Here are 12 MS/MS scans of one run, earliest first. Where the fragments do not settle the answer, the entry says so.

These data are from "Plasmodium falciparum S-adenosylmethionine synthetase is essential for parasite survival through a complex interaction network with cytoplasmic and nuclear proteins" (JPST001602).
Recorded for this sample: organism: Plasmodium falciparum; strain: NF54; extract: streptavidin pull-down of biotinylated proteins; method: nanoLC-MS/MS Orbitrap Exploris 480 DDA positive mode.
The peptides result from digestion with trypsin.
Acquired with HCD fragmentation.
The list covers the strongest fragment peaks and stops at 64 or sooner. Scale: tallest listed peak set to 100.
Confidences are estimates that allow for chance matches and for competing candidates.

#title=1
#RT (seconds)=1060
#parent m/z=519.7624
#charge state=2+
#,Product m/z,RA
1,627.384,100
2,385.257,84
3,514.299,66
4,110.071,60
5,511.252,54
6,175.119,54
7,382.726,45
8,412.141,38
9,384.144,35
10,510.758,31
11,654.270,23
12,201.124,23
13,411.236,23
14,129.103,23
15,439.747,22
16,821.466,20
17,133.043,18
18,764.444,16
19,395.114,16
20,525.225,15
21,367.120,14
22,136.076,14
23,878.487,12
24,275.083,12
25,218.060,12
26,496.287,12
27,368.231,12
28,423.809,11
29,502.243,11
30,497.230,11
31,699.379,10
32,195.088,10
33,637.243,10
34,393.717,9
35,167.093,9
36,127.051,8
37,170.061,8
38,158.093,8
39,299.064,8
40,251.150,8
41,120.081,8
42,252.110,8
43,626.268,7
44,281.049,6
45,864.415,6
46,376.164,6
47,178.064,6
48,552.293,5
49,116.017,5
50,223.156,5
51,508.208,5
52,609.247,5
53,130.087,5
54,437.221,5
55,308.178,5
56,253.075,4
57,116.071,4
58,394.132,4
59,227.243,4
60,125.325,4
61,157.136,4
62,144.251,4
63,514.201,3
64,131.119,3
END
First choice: C(+57.02)GGHLEPLR
Posterior probability: 99%
Molecular formula: C43H71N15O13S; Share of listed intensity explained: 76%; Observed mass: 1037.510 Da; Termini: one end was not made by the enzyme
Peak assignments: 627.384 (y5); 385.257 (y3); 514.299 (y4); 110.071 (H immonium); 511.252 (precursor-NH3++); 175.119 (y1); 382.726 (y6++); 412.141 (b4); 384.144 (a4); 510.758 (precursor-H2O++); 654.270 (b6); 411.236 (y7++); 439.747 (y8++); 821.466 (y7); 133.043 (a1); 764.444 (y6); 525.225 (b5); 878.487 (y8); 275.083 (b3); 218.060 (b2); 496.287 (y4-H2O); 368.231 (y3-NH3); 497.230 (a5); 195.088 (internal GH); 167.093 (internal GH-CO); 158.093 (y1-NH3); 251.150 (internal HL); 252.110 (internal GGH); 376.164 (b7++); 223.156 (internal HL-CO); 394.132 (b4-H2O)

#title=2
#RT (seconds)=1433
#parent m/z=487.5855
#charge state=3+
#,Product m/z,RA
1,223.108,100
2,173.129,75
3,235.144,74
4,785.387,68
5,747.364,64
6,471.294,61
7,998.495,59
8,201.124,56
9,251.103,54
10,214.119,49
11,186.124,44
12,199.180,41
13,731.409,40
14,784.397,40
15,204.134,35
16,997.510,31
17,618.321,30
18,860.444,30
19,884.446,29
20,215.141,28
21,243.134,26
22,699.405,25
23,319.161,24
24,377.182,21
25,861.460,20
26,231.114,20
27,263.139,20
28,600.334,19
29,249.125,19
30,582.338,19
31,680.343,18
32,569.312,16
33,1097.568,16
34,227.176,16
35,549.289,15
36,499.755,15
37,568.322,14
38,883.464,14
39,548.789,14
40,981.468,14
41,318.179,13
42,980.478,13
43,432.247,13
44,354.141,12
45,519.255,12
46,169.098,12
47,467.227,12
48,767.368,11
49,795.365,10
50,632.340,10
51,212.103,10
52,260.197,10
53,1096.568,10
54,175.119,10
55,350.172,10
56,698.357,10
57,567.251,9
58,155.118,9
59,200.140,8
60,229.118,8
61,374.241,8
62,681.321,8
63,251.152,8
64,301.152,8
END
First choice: LSYVNVSEHLN(+0.98)GK
Posterior probability: 95%
Molecular formula: C64H101N17O22; Share of listed intensity explained: 37%; Observed mass: 1459.735 Da
Peak assignments: 173.129 (a2); 785.387 (y7); 998.495 (y9); 201.124 (b2); 186.124 (y2-H2O); 204.134 (y2); 884.446 (y8); 319.161 (y3); 377.182 (internal YVN); 680.343 (y6-H2O); 569.312 (y5); 1097.568 (y10); 549.289 (y10++); 499.755 (y9++); 981.468 (y9-NH3); 980.478 (y9-H2O); 432.247 (y4); 354.141 (internal SEH); 467.227 (internal SEHL); 767.368 (y7-H2O); 350.172 (internal SYV); 698.357 (y6); 681.321 (y6-NH3); 301.152 (y3-H2O)

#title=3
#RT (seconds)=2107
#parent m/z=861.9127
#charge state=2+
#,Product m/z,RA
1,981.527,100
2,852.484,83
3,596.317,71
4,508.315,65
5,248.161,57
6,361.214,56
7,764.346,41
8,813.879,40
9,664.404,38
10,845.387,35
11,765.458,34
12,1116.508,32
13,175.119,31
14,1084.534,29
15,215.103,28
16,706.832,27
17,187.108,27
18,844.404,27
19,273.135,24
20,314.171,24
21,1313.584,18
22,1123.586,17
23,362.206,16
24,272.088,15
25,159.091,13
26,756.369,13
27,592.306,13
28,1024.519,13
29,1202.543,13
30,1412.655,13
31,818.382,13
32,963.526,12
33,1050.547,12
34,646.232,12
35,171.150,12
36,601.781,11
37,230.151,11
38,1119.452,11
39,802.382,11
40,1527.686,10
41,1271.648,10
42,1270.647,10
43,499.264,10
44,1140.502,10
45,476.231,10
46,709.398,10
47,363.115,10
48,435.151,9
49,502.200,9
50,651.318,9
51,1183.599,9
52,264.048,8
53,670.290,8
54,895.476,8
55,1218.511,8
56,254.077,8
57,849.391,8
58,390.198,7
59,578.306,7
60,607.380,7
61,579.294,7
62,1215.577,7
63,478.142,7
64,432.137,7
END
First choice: N(+0.98)SSYFVEWIPHNTK
Posterior probability: 95%
Molecular formula: C80H111N19O24; Share of listed intensity explained: 21%; Observed mass: 1721.811 Da
Peak assignments: 596.317 (y5); 248.161 (y2); 1123.586 (y9); 362.206 (y3); 272.088 (b3-H2O); 159.091 (W immonium); 1024.519 (y8); 230.151 (y2-H2O); 1271.648 (y10 iso1); 1270.647 (y10); 499.264 (y4); 709.398 (y6); 435.151 (b4-H2O); 895.476 (y7); 578.306 (y5-H2O); 579.294 (y5-NH3)

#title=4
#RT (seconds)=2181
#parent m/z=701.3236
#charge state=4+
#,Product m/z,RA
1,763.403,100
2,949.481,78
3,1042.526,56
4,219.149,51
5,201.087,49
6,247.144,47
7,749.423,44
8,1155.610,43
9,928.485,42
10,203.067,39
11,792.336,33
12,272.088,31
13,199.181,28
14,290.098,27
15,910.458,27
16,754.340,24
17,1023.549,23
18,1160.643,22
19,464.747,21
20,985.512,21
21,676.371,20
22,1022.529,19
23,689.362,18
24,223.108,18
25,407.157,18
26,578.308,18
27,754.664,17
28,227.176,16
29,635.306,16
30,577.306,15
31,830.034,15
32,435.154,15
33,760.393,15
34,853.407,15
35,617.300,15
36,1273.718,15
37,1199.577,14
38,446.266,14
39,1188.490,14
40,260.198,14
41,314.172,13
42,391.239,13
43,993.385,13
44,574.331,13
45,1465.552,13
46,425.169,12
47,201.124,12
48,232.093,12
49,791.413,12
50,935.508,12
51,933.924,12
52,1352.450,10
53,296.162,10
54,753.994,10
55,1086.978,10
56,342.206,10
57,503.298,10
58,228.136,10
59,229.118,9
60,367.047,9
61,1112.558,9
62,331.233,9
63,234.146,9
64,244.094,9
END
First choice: EALLDSC(+57.02)FC(+57.02)HDVDSELFKEDMLK as its M+1 isotope
Posterior probability: 99%
Molecular formula: C120H185N29O42S3; Share of listed intensity explained: 27%; Observed mass: 2801.265 Da (M+1 peak)
Peak assignments: 763.403 (y6); 201.087 (b2); 792.336 (y19+++); 910.458 (y7); 1023.549 (y8); 635.306 (y5); 830.034 (y20+++); 853.407 (y14++); 617.300 (y5-H2O); 260.198 (y2); 314.172 (b3); 391.239 (y3); 296.162 (b3-H2O); 753.994 (y18+++); 1086.978 (y17++); 342.206 (internal LLD)

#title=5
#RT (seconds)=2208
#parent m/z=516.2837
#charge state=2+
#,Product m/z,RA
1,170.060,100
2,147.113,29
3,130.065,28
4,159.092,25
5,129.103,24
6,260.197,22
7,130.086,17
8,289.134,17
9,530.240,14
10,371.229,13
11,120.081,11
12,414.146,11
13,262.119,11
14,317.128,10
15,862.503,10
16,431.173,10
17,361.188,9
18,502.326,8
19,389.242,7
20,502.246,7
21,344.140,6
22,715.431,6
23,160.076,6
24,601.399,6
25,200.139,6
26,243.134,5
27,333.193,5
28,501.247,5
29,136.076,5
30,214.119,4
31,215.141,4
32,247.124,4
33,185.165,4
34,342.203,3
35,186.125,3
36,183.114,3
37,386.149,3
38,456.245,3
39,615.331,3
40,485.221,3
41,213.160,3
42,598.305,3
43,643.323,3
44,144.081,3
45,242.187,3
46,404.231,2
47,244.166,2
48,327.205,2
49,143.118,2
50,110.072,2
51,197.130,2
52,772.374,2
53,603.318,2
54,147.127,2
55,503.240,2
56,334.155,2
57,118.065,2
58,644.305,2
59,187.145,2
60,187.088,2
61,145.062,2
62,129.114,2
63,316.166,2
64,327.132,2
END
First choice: unassigned
Observed mass: 1030.553 Da

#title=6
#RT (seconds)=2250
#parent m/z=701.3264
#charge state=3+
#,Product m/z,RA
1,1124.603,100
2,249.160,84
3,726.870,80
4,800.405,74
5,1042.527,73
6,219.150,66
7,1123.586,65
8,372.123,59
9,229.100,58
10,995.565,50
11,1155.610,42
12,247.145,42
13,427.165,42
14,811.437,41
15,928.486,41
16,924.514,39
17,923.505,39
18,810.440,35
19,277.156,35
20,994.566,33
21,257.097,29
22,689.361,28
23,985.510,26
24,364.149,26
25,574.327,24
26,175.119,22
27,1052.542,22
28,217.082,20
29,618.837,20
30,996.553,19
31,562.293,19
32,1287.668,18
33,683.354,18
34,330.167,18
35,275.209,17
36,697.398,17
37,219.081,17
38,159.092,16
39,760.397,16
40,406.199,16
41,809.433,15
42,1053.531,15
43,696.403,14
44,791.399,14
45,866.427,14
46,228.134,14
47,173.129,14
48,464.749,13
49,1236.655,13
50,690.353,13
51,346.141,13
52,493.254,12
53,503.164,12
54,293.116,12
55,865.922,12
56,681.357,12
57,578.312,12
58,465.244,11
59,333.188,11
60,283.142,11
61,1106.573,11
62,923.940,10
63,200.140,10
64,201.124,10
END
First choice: C(+39.99)LDMFSELAENKENYKK
Posterior probability: 75%
Observed mass: 2100.957 Da
Peak assignments: 726.870 (y12++); 800.405 (y13++); 1123.586 (y9); 372.123 (b3); 229.100 (a2); 924.514 (y7 iso1); 923.505 (y7); 257.097 (b2); 364.149 (internal FSE); 1052.542 (y8); 618.837 (y10++); 562.293 (y9++); 683.354 (y11++); 330.167 (internal SEL); 275.209 (y2); 791.399 (y13-H2O++); 866.427 (y14++ iso1); 1236.655 (y10); 346.141 (internal FSE-H2O); 503.164 (b4); 865.922 (y14++); 681.357 (y5)

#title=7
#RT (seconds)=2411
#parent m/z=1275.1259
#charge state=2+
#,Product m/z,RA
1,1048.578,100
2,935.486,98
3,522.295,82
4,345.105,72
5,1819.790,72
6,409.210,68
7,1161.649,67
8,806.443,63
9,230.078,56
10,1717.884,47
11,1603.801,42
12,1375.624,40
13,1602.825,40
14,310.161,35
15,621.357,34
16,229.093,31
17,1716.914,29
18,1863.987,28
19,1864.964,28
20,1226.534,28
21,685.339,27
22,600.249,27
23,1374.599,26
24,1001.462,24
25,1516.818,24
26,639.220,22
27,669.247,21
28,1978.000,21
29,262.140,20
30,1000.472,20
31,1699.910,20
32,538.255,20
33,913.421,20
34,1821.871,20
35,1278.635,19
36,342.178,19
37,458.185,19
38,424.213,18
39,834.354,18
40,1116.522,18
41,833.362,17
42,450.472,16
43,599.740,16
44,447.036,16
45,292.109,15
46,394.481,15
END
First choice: NDDINNFNSK(+226.08)IIEGQVLFDK
Posterior probability: 90%
Molecular formula: C112H173N29O37S; Share of listed intensity explained: 55%; Observed mass: 2548.237 Da
Peak assignments: 1048.578 (y9); 935.486 (y8); 522.295 (y4); 345.105 (b3); 409.210 (y3); 1161.649 (y10); 806.443 (y7); 230.078 (b2); 1602.825 (y12); 621.357 (y5); 229.093 (internal NN); 1716.914 (y13); 1863.987 (y14); 669.247 (b6-NH3); 1978.000 (y15); 262.140 (y2); 342.178 (internal INN); 458.185 (b4)

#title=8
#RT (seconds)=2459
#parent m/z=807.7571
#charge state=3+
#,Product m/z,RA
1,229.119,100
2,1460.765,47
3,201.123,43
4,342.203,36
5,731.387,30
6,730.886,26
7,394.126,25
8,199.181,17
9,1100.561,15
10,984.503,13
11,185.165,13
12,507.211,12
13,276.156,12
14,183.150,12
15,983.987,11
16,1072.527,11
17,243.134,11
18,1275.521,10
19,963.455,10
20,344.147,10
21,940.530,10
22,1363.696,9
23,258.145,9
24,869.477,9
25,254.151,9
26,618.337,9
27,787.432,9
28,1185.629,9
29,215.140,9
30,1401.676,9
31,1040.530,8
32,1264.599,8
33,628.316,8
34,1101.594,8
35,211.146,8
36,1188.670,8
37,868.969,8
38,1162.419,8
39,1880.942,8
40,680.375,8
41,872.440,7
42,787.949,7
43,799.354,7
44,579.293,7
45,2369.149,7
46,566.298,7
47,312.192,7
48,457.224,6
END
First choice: VELIDDYLPN(+0.98)NFIKDEIIEK
Posterior probability: 45%
Other possibilities: VELIDDYLPNN(+0.98)FIKDEIIEK 40%
Observed mass: 2420.249 Da
Peak assignments, assuming the first: 229.119 (b2); 1460.765 (y12); 201.123 (a2); 342.203 (b3); 731.387 (y12++ iso1); 730.886 (y12++); 394.126 (internal DDY); 507.211 (internal IDDY); 276.156 (y2); 183.150 (internal LP-CO); 983.987 (y16++); 243.134 (internal EL); 344.147 (internal IDD); 258.145 (y2-H2O); 787.432 (y13++); 215.140 (internal EL-CO); 1040.530 (y17++); 211.146 (internal LP)

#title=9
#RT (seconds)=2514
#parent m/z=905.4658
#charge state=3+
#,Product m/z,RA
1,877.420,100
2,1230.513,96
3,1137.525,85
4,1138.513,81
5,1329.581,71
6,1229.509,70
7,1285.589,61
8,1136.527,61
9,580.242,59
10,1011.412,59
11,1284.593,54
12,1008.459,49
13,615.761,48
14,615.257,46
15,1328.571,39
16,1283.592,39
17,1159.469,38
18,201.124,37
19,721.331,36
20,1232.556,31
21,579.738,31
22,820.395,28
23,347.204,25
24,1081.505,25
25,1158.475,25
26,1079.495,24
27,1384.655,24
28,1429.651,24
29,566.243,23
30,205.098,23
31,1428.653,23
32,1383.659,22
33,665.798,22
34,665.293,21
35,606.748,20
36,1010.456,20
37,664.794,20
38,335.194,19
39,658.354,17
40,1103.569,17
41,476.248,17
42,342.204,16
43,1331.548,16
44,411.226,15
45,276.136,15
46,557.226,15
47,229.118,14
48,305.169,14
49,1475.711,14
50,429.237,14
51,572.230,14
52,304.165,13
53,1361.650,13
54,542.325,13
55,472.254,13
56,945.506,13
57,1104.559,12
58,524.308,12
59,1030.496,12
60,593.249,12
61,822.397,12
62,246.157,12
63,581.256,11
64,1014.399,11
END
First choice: SILDLLINEDLNEESASSISVHSTK
Posterior probability: 90%
Molecular formula: C115H192N30O45; Share of listed intensity explained: 11%; Observed mass: 2713.376 Da; Termini: one end was not made by the enzyme
Peak assignments: 201.124 (b2); 335.194 (y3); 658.354 (y6); 1103.569 (y11); 411.226 (b4-H2O); 1475.711 (y14); 429.237 (b4); 1361.650 (y13); 542.325 (b5); 472.254 (y4); 945.506 (y9); 524.308 (b5-H2O); 1030.496 (y19++)

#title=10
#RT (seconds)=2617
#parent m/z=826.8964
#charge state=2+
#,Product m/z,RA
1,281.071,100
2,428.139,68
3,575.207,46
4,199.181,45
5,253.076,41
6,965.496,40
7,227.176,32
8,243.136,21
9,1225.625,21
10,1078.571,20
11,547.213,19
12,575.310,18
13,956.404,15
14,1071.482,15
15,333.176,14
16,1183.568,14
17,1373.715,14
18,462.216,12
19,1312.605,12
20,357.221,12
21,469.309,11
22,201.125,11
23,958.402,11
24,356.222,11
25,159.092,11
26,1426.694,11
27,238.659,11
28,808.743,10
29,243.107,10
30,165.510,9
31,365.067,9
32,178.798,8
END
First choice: C(+39.99)HFFIYNILEGEK
Posterior probability: 75%
Observed mass: 1651.778 Da
Peak assignments: 281.071 (b2); 428.139 (b3); 575.207 (b4); 199.181 (internal IL-CO); 253.076 (a2); 965.496 (y8); 227.176 (internal IL); 243.136 (internal LE); 1225.625 (y10); 1078.571 (y9); 547.213 (a4); 575.310 (y5); 333.176 (y3); 462.216 (y4)

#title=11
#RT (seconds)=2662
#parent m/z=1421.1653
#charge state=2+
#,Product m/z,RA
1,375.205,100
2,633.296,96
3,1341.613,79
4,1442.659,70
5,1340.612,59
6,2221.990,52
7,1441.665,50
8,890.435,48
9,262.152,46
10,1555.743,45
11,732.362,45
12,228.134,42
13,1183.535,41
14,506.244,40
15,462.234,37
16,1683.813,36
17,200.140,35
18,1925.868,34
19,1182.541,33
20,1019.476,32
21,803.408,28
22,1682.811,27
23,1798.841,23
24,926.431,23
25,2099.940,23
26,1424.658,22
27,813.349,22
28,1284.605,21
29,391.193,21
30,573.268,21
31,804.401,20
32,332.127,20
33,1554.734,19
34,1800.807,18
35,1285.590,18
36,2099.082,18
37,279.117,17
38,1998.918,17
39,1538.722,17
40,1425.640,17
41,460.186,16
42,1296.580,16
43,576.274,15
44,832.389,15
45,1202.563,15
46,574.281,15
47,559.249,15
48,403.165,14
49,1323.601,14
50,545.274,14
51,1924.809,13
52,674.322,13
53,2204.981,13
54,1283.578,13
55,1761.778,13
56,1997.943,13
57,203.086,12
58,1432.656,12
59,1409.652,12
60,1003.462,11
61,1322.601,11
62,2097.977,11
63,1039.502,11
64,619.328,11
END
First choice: NIFMLPSLYTNDNDYIINEEYMK as its M+1 isotope
Posterior probability: 99%
Molecular formula: C128H190N28O41S2; Share of listed intensity explained: 26%; Observed mass: 2840.316 Da (M+1 peak)
Peak assignments: 375.205 (b3); 2221.990 (y18); 228.134 (b2); 506.244 (b4); 200.140 (a2); 1019.476 (y16++); 803.408 (b7); 926.431 (y7); 813.349 (y6); 1202.563 (y9); 1924.809 (y15); 2204.981 (y18-NH3); 1761.778 (y14); 1409.652 (b12); 1039.502 (y8); 619.328 (b5)

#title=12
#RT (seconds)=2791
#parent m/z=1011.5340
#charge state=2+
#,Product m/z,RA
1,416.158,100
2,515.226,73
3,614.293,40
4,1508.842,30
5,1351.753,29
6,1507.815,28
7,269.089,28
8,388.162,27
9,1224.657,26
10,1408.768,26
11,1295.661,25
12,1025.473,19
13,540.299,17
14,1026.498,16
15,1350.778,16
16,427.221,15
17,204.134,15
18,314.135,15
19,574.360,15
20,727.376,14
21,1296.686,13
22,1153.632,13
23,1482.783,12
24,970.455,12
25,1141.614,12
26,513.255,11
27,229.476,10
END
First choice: GN(-17.03)NFVVLAADTYSINSIIK
Posterior probability: 20%
Other possibilities: GNN(-17.03)FVVLAADTYSINSIIK 20%
Observed mass: 2021.053 Da
Peak assignments, assuming the first: 416.158 (b4); 515.226 (b5); 614.293 (b6); 1507.815 (y14); 269.089 (b3); 388.162 (a4); 1224.657 (y11); 1408.768 (y13); 1295.661 (y12); 574.360 (y5); 727.376 (b7); 1153.632 (y10)